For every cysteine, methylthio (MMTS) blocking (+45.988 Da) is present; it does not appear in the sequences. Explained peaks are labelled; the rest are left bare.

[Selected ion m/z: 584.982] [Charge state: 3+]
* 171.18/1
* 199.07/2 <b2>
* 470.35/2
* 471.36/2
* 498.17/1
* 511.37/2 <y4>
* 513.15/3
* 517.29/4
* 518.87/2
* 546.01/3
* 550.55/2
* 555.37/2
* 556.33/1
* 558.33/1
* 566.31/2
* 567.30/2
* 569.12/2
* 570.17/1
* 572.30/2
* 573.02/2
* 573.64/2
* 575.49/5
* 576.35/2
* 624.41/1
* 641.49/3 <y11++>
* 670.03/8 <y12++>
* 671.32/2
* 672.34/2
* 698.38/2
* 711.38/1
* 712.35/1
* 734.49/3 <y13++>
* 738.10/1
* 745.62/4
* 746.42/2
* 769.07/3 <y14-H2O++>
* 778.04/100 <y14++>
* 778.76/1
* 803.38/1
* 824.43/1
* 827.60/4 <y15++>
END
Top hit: VVSEGGLNMEIIINHK
Probability correct: 99%
Close rivals: none
Modifications: none
Chemical formula: C76H129N21O24S
Monoisotopic mass: 1751.9240 Da
Intensity explained: 66%
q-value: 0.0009
Neutral mass: 1751.924 Da
Residues the ladder does not order: G6-I12, I13-K16

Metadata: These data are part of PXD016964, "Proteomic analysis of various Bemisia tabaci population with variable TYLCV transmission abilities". Sample origin: Bemisia tabaci. Sample details: material: whole adult insects; medium: cotton seedlings. The digesting enzyme was trypsin. The instrument in this experiment was LTQ Orbitrap Velos. Fragment masses are of low resolution, good to about 0.5 m/z.